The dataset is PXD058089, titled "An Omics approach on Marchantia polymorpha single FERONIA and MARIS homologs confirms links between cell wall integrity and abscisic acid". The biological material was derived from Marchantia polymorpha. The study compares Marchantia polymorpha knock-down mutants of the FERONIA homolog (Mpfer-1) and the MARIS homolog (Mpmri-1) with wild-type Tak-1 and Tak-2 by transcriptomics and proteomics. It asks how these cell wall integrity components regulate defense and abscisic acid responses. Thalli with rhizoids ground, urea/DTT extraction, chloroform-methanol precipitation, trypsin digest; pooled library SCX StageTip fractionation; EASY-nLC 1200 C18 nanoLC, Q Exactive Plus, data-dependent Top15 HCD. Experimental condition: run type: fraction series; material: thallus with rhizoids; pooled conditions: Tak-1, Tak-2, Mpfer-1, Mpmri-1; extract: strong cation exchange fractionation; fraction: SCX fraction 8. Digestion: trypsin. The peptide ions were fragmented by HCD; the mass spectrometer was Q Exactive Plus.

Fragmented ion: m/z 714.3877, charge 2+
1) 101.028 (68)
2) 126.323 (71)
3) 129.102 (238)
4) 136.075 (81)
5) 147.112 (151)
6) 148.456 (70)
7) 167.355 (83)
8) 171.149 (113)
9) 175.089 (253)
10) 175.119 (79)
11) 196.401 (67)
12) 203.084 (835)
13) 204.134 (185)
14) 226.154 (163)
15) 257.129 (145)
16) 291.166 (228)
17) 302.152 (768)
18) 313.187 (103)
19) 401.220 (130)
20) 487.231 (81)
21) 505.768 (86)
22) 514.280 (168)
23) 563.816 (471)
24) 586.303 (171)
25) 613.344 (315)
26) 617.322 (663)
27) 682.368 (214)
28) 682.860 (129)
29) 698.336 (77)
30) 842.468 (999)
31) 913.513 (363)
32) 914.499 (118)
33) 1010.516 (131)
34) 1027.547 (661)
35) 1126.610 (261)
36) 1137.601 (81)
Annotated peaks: y1 (147.11), y2 (204.13), y3 (291.17), y7 (617.32), y9 (842.47), y10 (913.51), y11 (1027.55), y11++ (514.28), y12 (1126.61), y12++ (563.82), y13++ (613.34), b2 (203.08), b3 (302.15), b4 (401.22), b6 (586.30), b12 (1137.60), y1-H2O (129.10), y11-NH3 (1010.52), y11-NH3++ (505.77), a2 (175.09), int. PK (226.15), int. VVN (313.19)
Possible sequences:
1) AMVVNAPKPGTASGK	confident
Mods: none
Explained intensity: 84%
Protein: Ribonuclease (AXG93_1027s1120, A0A176W327)
Residues: 806-820
Organism: Marchantia polymorpha
Measured neutral mass: 1426.761 Da
Residues whose order the peaks leave open: A1-M2, P7-K8, P9-A12